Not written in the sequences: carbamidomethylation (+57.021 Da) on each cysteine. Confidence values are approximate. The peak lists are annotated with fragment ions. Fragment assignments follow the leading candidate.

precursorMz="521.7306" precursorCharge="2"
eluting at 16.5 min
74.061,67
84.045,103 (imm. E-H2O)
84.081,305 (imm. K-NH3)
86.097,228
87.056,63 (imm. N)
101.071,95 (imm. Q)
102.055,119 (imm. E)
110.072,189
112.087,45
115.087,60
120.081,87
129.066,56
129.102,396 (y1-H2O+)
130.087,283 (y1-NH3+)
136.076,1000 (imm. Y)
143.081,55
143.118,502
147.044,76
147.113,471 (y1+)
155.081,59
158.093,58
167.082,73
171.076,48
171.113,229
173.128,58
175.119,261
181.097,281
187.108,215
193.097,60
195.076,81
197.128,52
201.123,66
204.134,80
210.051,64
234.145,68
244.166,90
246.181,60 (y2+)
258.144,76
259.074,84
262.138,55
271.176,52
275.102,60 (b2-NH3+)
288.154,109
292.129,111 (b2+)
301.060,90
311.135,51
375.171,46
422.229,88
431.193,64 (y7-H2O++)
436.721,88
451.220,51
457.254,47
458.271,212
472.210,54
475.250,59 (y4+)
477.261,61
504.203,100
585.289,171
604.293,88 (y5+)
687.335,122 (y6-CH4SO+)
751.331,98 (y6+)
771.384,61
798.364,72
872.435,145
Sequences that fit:
#1 YQM(ox)EDNVK	99%
Modifications: oxidation on M3
Molecular formula: C43H67N11O17S
Calculated mass: 1041.4437 Da
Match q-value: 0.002
From protein: Endophilin-A homolog (unc-57, B1V8A0)
Protein positions: 129-136
Taxon: Caenorhabditis elegans
Neutral mass: 1041.447 Da
Stretches of unproven order: Y1-Q2, D5-N6

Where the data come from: Species listed for the study: Caenorhabditis elegans and Homo sapiens. Digestion: trypsin. Fragmentation by HCD; spectra measured on Q Exactive HF.